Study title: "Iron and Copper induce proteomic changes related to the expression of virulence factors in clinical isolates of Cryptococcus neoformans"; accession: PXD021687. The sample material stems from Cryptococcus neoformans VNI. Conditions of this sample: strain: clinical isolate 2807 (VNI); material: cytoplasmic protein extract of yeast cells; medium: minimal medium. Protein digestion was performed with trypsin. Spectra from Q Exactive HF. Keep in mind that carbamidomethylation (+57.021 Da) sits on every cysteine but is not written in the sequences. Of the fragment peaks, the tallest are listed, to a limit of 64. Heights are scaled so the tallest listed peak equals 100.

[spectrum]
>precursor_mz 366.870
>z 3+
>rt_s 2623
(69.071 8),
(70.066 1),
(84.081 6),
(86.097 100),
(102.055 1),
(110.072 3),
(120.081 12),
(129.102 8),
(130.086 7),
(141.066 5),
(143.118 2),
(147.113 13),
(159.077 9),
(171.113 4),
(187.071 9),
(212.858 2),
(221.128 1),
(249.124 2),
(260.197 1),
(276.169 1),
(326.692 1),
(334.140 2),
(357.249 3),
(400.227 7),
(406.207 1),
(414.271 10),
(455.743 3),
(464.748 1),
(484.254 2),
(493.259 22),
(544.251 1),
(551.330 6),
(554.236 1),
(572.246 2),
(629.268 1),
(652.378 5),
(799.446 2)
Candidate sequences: {"IGEFTHGPLK": "very high"}
Formula: C51H79N13O14; Theoretical neutral mass: 1097.5869 Da; Matched intensity: 92%; Cleavages seen: 9 of 9; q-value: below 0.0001; Source protein: phosphoglucomutase (alpha-D-glucose-1,6-bisphosphate-dependent) (CNAG_06313, J9W313); Location: 168-177
Labelled peaks: imm. P (70.066), imm. K-NH3 (84.081), imm. L/I (86.097), imm. E (102.055), imm. H (110.072), imm. F (120.081), y1-H2O+ (129.102), y1-NH3+ (130.086), a2+ (143.118), y1+ (147.113), internal GE-CO (159.077), b2+ (171.113), internal GE (187.071), internal FT-CO (221.128), internal FT (249.124), y2+ (260.197), y5++ (276.169), y6++ (326.692), internal GEF (334.140), y3+ (357.249), y7++ (400.227), y4+ (414.271), y8-H2O++ (455.743), y8++ (464.748), y9-H2O++ (484.254), y9++ (493.259), y5+ (551.330), y6+ (652.378), y7+ (799.446)